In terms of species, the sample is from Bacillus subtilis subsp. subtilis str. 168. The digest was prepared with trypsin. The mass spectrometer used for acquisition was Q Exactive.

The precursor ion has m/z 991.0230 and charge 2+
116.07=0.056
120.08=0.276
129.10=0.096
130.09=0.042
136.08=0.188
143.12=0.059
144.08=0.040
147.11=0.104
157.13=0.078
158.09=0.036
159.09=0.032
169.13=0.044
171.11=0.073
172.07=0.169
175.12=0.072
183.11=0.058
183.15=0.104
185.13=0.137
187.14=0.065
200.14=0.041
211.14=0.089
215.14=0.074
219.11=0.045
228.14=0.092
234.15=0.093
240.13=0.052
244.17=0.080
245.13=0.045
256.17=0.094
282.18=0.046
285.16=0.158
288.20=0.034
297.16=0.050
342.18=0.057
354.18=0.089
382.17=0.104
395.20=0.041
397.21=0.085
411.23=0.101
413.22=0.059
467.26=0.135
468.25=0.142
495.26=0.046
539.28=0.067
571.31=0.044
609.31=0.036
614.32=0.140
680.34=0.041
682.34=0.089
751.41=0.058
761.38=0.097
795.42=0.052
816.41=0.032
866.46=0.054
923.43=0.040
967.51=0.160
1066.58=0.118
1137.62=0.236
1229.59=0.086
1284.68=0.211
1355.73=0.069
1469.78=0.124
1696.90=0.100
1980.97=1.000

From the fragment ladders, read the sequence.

The precursor appears at m/z 991.0230 with charge 2+; its neutral mass is 1980.031 Da.

Beginning at water plus a proton (19.018), read the y ions from the C-terminus:
y1 147.11: +128.09 = K
y2 234.15: +87.04 = S
y3 397.21: +163.06 = Y
y4 468.25: +71.04 = A
y5 539.28: +71.03 = A
y6 682.34: +143.06 = E(+14.02)
y7 795.42: +113.08 = L/I
y8 866.46: +71.04 = A
y9 967.51: +101.05 = T
y10 1066.58: +99.07 = V
y11 1137.62: +71.04 = A
y12 1284.68: +147.06 = F
y13 1355.73: +71.05 = A
y14 1469.78: +114.05 = N
y? 1696.90: +227.12 = tentatively A + R, or L/I + N, or Q + V, order unknown
From the final y ion to the whole peptide (MH+): 284.14 = tentatively F + H, order unknown

Beginning at a proton (1.007), read the b ions from the N-terminus:
b2 172.07: +171.06 = tentatively G + N, order unknown
b3 285.16: +113.09 = L/I
b4 342.18: +57.02 = G

Across the two ladders, b 342.18 to the complement of y 1469.78: 170.09 = tentatively A + V, or G + L/I, order unknown

The steps fix {171.06}LG{170.09}NAFAVTALE(me)AAYSK, where a mass stands for residues that they leave open. Leu and Ile weigh the same, so both are written L.

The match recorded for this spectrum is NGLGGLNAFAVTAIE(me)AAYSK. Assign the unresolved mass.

NG accounts for the 171.06 gap (calc. 171.064).
GL accounts for the 170.09 gap (calc. 170.106).
The whole peptide comes to 1980.032 Da, against 1980.031 measured.

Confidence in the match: 0.90
Peak assignments:
120.08: Imm-F
1137.62: y11
1284.68: y12
136.08: Imm-Y
172.07: b2
967.51: y9
285.16: b3
468.25: y4
185.13: int(AI)
1469.78: y14
1066.58: y10
382.17: b5-NH3
147.11: y1
1696.90: y17
129.10: y1-H2O
234.15: y2
228.14: int(LN)
682.34: y6
397.21: y3
157.13: int(AI-CO)
171.11: int(GL)
1355.73: y13
539.28: y5
143.12: int(GL-CO)
342.18: b4
866.46: y8
795.42: y7
495.26: b6-NH3
219.11: int(AF)
130.09: y1-NH3
200.14: int(LN-CO)
680.34: b8-NH3
144.08: a2
609.31: b7-NH3